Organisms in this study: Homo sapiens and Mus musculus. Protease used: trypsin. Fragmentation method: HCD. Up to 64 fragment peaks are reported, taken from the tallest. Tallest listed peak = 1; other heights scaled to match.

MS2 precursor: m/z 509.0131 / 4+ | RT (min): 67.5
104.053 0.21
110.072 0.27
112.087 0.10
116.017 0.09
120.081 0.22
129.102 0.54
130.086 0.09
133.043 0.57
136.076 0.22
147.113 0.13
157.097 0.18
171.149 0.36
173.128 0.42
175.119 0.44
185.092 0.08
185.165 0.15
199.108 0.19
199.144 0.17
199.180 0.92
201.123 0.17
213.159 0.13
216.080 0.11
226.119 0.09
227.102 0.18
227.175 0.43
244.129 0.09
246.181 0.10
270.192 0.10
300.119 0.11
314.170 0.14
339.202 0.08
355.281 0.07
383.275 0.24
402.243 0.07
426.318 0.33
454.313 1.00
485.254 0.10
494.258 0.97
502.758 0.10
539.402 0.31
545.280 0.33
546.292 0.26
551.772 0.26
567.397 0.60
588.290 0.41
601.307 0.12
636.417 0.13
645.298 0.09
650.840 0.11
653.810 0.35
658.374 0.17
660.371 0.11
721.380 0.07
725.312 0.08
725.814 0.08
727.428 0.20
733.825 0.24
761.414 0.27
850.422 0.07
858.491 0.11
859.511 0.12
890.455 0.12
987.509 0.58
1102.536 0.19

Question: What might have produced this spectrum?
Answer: RILALC[Carbamidomethyl]MGNHELYMRR
Estimated confidence: almost certain, 99%

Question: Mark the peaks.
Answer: y_1 (175.119), y_7++ (502.758), y_9++ (588.290), y_10++ (653.810), y_11++ (733.825), b_2 (270.192), b_3 (383.275), b_4 (454.313), b_5 (567.397), b_6 (727.428), y_5-NH3 (721.380), y_6-NH3 (850.422), y_10-NH3++ (645.298), y_11-NH3++ (725.312), a_3 (355.281), a_4 (426.318), a_5 (539.402), imm(M) (104.053), imm(H) (110.072), imm(R-NH3) (112.087), imm(C(cam)) (133.043), imm(Y) (136.076), y_11-NH3++ isotope (725.814)
Apparently also in the isolation window: LLVVDPETDERLK (3+, m/z 509.62): y_1 (147.113), b_2 (227.175), y_5 (660.371), y_6 (761.414), y_7 (890.455), y_8 (987.509), y_9 (1102.536)